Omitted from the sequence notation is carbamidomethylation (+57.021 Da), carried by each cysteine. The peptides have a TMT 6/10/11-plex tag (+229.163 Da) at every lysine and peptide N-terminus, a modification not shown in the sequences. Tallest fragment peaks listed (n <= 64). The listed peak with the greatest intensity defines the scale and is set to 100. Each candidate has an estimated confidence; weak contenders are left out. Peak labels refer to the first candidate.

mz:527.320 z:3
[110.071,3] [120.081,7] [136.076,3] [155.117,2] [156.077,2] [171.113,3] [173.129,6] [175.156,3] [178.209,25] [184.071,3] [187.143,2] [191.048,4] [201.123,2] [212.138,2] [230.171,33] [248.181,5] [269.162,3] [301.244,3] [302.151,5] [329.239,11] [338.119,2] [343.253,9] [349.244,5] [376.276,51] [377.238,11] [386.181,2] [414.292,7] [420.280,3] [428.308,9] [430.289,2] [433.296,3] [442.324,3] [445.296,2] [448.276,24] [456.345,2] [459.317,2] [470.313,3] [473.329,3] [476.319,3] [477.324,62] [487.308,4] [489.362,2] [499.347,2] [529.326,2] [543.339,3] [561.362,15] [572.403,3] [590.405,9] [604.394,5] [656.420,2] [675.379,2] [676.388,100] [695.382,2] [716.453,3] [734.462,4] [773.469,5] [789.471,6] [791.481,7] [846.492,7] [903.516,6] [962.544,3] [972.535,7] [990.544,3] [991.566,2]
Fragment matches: b4 = 676.388; y2 = 477.324; y1 = 376.276; intact tag = 230.171; b2 = 448.276; b3 = 561.362; b1 = 377.238; y3 = 590.405; b6 = 846.492; b8-H2O = 972.535; immonium F = 120.081; y6 = 791.481; b5 = 789.471; b7 = 903.516; int SL-CO = 173.129; a1 = 349.244; y6-H2O = 773.469; y5 = 734.462; b8 = 990.544; y3-H2O = 572.403; a2 = 420.280; int IG = 171.113; y5-H2O = 716.453; y2-H2O = 459.317; int SL = 201.123
Best candidate: FAIDIGGSLTK (firm, 99%)
Elemental formula: C67[13C]8H124N14[15N]2O20
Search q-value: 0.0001
From protein: 4'-phosphopantetheine phosphatase (Pank4, Q80YV4)
Position in protein: 37-47
Residues whose order the peaks leave open: none

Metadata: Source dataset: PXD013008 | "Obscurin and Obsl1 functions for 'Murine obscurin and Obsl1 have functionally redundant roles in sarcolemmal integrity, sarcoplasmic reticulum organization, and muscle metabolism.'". The sample under study is from Mus musculus. Experimental condition: run type: fraction series; material: soleus muscle. Peptides were generated by digestion with trypsin. Tandem mass spectra were obtained on LTQ Orbitrap Elite by means of HCD fragmentation.